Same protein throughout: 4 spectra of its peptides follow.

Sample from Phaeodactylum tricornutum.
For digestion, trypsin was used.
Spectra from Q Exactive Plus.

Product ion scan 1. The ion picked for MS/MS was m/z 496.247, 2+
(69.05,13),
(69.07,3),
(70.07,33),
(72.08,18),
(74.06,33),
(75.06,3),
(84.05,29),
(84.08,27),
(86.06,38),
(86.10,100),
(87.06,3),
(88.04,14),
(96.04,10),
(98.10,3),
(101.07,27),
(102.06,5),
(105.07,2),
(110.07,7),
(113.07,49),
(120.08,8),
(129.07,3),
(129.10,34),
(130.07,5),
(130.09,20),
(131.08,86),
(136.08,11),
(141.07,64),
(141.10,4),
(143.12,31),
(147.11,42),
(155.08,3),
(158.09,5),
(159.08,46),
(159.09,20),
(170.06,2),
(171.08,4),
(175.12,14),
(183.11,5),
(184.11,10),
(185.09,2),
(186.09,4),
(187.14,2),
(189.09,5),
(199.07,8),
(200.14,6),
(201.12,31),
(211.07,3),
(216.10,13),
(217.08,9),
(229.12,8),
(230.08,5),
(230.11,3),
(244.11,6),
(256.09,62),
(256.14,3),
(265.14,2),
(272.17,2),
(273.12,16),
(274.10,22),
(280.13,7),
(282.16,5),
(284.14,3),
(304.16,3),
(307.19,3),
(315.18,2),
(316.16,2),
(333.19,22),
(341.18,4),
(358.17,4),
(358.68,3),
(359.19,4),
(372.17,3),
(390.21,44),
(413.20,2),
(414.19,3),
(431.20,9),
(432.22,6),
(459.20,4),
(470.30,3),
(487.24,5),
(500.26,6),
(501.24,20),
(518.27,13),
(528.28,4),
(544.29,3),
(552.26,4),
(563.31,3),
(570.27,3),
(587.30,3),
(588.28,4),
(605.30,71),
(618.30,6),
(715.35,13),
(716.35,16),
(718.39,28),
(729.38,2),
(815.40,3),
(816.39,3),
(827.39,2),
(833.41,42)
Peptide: GTDLSQGWK
Match probability: 0.99
Peaks accounted for: 74.06 -> immonium T, 84.05 -> immonium Q-NH3, 84.08 -> immonium K-NH3, 86.10 -> immonium L/I, 88.04 -> immonium D, 101.07 -> immonium Q, 129.10 -> y1-H2O, 130.09 -> y1-NH3, 131.08 -> a2, 141.07 -> b2-H2O, 147.11 -> y1, 158.09 -> internal QG-CO, 159.08 -> b2, 159.09 -> immonium W, 183.11 -> internal LS-H2O, 186.09 -> internal QG, 189.09 -> internal TD-CO, 199.07 -> internal TD-H2O, 201.12 -> internal LS, 216.10 -> internal SQ, 217.08 -> internal TD, 229.12 -> internal DL, 244.11 -> internal GW, 256.09 -> b3-H2O, 273.12 -> internal SQG, 274.10 -> b3, 315.18 -> y2-H2O, 333.19 -> y2, 372.17 -> internal QGW, 390.21 -> y3, 459.20 -> internal SQGW, 487.24 -> parent-H2O++, 500.26 -> y4-H2O, 501.24 -> y4-NH3, 518.27 -> y4, 587.30 -> y5-H2O, 588.28 -> y5-NH3, 605.30 -> y5, 718.39 -> y6, 815.40 -> y7-H2O, 816.39 -> y7-NH3, 833.41 -> y7

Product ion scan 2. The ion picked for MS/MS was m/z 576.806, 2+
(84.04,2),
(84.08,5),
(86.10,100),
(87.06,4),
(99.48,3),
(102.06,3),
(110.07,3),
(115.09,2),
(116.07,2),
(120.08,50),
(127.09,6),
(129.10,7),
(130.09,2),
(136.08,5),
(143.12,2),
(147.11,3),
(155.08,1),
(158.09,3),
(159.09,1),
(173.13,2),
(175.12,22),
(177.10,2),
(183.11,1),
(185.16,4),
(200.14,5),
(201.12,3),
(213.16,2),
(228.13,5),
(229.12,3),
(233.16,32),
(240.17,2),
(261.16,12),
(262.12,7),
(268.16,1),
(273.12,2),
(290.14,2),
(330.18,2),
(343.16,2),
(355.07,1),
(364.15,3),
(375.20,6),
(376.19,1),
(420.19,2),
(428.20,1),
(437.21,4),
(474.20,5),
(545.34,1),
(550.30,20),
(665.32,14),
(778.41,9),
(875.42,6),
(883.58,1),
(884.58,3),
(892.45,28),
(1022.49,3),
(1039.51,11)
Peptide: IFNLDLFDR
Match probability: 0.99
Peaks accounted for: 86.10 -> immonium L/I, 87.06 -> immonium N, 120.08 -> immonium F, 158.09 -> y1-NH3, 175.12 -> y1, 200.14 -> internal NL-CO, 201.12 -> internal LD-CO, 228.13 -> internal NL, 229.12 -> internal LD, 233.16 -> a2, 261.16 -> b2, 262.12 -> internal FN, 273.12 -> y2-NH3, 290.14 -> y2, 343.16 -> internal NLD, 375.20 -> b3, 376.19 -> internal DLF, 420.19 -> y3-NH3, 437.21 -> y3, 550.30 -> y4, 665.32 -> y5, 778.41 -> y6, 875.42 -> y7-NH3, 892.45 -> y7, 1022.49 -> y8-NH3, 1039.51 -> y8

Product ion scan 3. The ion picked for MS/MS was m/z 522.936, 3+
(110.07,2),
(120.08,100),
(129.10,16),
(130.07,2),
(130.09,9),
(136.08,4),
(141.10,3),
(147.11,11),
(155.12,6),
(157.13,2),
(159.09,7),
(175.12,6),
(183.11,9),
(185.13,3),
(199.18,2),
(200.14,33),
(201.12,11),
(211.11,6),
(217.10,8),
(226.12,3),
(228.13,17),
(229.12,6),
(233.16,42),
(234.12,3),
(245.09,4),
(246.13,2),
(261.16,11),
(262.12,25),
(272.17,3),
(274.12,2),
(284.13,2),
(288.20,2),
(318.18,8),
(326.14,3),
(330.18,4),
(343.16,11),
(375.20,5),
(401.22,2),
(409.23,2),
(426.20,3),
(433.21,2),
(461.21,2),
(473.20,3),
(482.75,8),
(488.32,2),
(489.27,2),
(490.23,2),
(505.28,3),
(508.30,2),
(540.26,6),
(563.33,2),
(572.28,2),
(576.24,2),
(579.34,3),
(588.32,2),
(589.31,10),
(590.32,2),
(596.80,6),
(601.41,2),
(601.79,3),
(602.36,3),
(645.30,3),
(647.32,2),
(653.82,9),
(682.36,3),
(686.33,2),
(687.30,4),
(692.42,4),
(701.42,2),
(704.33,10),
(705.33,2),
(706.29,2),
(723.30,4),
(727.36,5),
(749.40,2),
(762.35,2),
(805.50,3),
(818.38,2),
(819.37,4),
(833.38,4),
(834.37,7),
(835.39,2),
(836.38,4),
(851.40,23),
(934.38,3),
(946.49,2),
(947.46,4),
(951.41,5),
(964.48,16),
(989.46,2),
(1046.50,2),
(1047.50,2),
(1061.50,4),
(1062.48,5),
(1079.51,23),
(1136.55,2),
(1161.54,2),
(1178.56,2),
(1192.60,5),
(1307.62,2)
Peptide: IFNLDLFDRDGNK
Match probability: 0.99
Peaks accounted for: 120.08 -> immonium F, 129.10 -> y1-H2O, 130.09 -> y1-NH3, 147.11 -> y1, 200.14 -> internal NL-CO, 201.12 -> internal LD-CO, 228.13 -> internal NL, 229.12 -> internal LD, 233.16 -> a2, 234.12 -> internal FN-CO, 261.16 -> b2, 262.12 -> internal FN, 318.18 -> y3, 343.16 -> internal NLD, 375.20 -> b3, 426.20 -> y7++, 433.21 -> y4, 482.75 -> y8++, 489.27 -> internal LDLF, 490.23 -> internal FNLD, 540.26 -> y9++, 572.28 -> y5-NH3, 589.31 -> y5, 596.80 -> y10++, 653.82 -> b11++, 686.33 -> y6-H2O, 687.30 -> y6-NH3, 704.33 -> y6, 727.36 -> y12++, 833.38 -> y7-H2O, 834.37 -> y7-NH3, 851.40 -> y7, 947.46 -> y8-NH3, 964.48 -> y8, 1061.50 -> y9-H2O, 1062.48 -> y9-NH3, 1079.51 -> y9, 1192.60 -> y10

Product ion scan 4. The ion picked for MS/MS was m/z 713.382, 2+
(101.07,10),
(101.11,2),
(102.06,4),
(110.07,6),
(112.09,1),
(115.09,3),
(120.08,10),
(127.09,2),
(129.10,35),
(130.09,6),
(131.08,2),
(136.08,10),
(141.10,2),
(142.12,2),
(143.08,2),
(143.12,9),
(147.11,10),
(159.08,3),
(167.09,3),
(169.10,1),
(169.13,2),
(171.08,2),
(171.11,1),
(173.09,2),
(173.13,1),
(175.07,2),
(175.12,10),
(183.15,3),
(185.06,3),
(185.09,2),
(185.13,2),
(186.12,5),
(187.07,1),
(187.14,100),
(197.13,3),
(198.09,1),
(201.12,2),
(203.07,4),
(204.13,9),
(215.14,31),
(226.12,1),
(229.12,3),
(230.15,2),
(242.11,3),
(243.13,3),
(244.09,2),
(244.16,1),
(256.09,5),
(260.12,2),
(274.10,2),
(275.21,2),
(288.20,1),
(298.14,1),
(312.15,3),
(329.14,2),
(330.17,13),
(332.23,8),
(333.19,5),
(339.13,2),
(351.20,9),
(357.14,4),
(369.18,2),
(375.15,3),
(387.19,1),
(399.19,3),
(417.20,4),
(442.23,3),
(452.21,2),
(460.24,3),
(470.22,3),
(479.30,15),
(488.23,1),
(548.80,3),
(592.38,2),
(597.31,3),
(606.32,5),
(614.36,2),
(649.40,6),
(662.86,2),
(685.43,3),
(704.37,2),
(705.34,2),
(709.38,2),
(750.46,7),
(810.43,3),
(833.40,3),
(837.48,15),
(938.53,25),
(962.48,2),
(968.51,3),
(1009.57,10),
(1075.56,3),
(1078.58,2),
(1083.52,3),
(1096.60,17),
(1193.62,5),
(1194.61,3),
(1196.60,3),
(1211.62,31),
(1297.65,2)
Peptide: TLDSATSTGIFGKK
Match probability: 0.99
Peaks accounted for: 101.11 -> immonium K, 120.08 -> immonium F, 129.10 -> y1-H2O, 130.09 -> y1-NH3, 131.08 -> internal SA-CO, 143.12 -> internal GI-CO, 147.11 -> y1, 159.08 -> internal SA, 171.11 -> internal GI, 173.09 -> internal AT, 175.07 -> internal DS-CO, 185.06 -> internal DS-H2O, 186.12 -> internal GK, 187.14 -> a2, 197.13 -> b2-H2O, 201.12 -> internal LD-CO, 203.07 -> internal DS, 215.14 -> b2, 229.12 -> internal LD, 242.11 -> internal SAT-H2O, 256.09 -> internal DSA-H2O, 260.12 -> internal SAT, 274.10 -> internal DSA, 275.21 -> y2, 312.15 -> b3-H2O, 330.17 -> b3, 332.23 -> y3, 333.19 -> internal FGK, 375.15 -> internal DSAT, 387.19 -> internal LDSA, 399.19 -> b4-H2O, 417.20 -> b4, 460.24 -> a5, 470.22 -> b5-H2O, 479.30 -> y4, 488.23 -> b5, 548.80 -> y11++, 592.38 -> y5, 597.31 -> y12-H2O++, 606.32 -> y12++, 649.40 -> y6, 662.86 -> y13++, 704.37 -> parent-H2O++, 750.46 -> y7, 837.48 -> y8, 938.53 -> y9, 1009.57 -> y10, 1078.58 -> y11-H2O, 1096.60 -> y11, 1193.62 -> y12-H2O, 1194.61 -> y12-NH3, 1211.62 -> y12

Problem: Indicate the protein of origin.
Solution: Uncharacterized protein (PHATR_46917, B5Y470).

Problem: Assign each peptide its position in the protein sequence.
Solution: IFNLDLFDR (38-46), IFNLDLFDRDGNK (38-50), GTDLSQGWK (115-123), TLDSATSTGIFGKK (147-160).

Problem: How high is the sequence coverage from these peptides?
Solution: Of the 194 residues in the protein, the peptides cover 36, or 19%.